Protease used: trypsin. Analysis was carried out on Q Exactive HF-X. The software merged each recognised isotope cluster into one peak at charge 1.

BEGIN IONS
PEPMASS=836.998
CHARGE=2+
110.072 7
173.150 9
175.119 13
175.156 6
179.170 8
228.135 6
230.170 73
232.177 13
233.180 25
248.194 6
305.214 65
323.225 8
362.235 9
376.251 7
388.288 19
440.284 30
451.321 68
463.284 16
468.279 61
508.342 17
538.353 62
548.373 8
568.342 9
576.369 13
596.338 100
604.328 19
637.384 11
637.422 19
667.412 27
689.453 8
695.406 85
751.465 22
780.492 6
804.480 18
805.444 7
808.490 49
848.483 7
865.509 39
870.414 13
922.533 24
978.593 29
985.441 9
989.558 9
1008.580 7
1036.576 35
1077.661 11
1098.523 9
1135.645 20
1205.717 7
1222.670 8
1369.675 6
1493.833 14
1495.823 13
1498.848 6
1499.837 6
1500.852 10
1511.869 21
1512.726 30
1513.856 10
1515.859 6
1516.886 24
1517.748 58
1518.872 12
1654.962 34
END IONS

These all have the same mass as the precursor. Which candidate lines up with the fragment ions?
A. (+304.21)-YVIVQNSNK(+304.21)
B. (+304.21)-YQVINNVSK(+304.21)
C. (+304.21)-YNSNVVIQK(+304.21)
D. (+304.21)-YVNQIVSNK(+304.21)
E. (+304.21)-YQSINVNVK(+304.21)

Best fit: B
Ion types: b and y; matched: 4 for A, 16 for B, 4 for C, 6 for D and 6 for E.

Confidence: high
Fragment assignments: 451.321 = y1, 538.353 = y2, 637.422 = y3, 751.465 = y4, 865.509 = y5, 978.593 = y6, 1077.661 = y7, 1205.717 = y8, 468.279 = b1, 596.338 = b2, 695.406 = b3, 808.490 = b4, 922.533 = b5, 1036.576 = b6, 1135.645 = b7, 1222.670 = b8, 848.483 = y5-NH3, 440.284 = a1, 568.342 = a2, 667.412 = a3, 780.492 = a4, 1008.580 = a6, 228.135 = int. QV, 305.214 = cleaved tag